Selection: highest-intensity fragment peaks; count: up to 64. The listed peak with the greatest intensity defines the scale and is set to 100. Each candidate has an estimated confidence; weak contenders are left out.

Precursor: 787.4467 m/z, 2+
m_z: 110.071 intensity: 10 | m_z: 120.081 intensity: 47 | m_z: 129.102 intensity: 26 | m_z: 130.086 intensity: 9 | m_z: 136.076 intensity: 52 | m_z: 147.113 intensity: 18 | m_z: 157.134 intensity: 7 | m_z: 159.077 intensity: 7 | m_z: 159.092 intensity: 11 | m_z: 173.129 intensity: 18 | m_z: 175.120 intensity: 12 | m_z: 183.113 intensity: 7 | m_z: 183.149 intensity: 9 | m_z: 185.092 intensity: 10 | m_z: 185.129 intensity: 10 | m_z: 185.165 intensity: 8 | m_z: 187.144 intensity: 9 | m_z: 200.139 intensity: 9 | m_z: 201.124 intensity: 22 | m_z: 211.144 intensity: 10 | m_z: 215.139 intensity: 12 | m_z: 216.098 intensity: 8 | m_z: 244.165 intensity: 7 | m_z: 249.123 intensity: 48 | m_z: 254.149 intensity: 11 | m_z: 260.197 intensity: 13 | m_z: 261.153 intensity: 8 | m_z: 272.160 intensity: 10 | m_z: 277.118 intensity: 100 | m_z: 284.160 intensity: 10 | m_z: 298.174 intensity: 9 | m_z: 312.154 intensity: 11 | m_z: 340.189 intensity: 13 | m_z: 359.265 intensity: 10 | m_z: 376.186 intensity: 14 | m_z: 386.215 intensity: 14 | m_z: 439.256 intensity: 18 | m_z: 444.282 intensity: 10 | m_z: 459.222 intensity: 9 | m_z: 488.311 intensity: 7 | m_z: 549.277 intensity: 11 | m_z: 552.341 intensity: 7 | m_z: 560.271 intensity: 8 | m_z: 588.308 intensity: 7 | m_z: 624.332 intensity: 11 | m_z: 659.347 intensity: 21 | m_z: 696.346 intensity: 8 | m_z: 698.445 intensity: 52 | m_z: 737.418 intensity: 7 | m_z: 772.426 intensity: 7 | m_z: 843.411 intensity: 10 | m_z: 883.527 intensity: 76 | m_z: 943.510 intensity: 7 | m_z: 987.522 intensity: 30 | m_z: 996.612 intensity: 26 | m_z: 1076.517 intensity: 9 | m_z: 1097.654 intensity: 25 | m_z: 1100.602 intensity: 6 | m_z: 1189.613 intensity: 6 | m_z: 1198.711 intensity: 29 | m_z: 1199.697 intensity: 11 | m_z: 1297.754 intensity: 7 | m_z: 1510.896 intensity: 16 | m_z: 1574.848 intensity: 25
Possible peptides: {"FEVTTLGQPLEVIK": 0.99}
Theoretical neutral mass: 1572.8763 Da | Backbone bonds with an ion: 10 of 13 | Species: Sordaria macrospora | Precursor neutral mass: 1572.879 Da | Order taken from the database: F1-E2, G7-Q8, P9-L10
Fragment annotation:
mz,ion
147.113,y1+
260.197,y2+
359.265,y3+
488.311,y4+
698.445,y6+
883.527,y8+
996.612,y9+
1097.654,y10+
1198.711,y11+
277.118,b2+
376.186,b3+
129.102,y1-H2O+
130.086,y1-NH3+
459.222,b4-H2O+
560.271,b5-H2O+
249.123,a2+
173.129,int VT-CO
183.113,int VT-H2O
183.149,int PL-CO
187.144,int TL-CO
201.124,int VT
211.144,int PL
215.139,int TL
254.149,int TLG-H2O
272.160,int TLG
340.189,int PLE
439.256,int PLEV
552.341,int PLEVI
120.081,immonium F

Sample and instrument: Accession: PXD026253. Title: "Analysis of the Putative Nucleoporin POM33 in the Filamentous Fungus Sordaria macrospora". The sample analysed here came from Sordaria macrospora. Sample details: material: mycelium; medium: biomalt maize medium (BMM), liquid; time: 3 days growth; extract: anti-TagRFP-T pulldown, in-gel tryptic digest. Digestion was done with trypsin. For these measurements the instrument was Q Exactive HF. Note that fragments of known charge are reported as if singly charged.